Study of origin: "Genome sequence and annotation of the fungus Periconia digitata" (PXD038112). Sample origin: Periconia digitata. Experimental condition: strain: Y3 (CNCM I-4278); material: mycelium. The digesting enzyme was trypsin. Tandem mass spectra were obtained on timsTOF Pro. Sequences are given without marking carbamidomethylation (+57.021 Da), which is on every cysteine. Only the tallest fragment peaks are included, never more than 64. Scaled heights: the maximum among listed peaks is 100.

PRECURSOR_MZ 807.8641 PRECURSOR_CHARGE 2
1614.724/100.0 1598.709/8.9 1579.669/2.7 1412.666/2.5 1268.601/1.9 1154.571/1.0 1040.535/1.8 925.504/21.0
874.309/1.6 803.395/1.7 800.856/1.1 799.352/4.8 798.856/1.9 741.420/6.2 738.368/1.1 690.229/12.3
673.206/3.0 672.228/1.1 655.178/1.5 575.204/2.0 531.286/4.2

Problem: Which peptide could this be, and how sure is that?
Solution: SDGSNNDPSPLDQLR
Posterior probability: 99%

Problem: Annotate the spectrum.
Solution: 1614.724 = prec; 925.504 = y8; 690.229 = b7; 741.420 = y6; 799.352 = prec-NH3++; 531.286 = y4; 673.206 = b7-NH3; 1412.666 = y13; 575.204 = b6; 798.856 = prec-H2O++; 1268.601 = y11; 1040.535 = y9; 874.309 = b9; 1154.571 = y10

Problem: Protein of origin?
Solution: SURF4-domain-containing protein (PDIGIT_LOCUS563, A0A9W4U3L7), residues 24 to 38.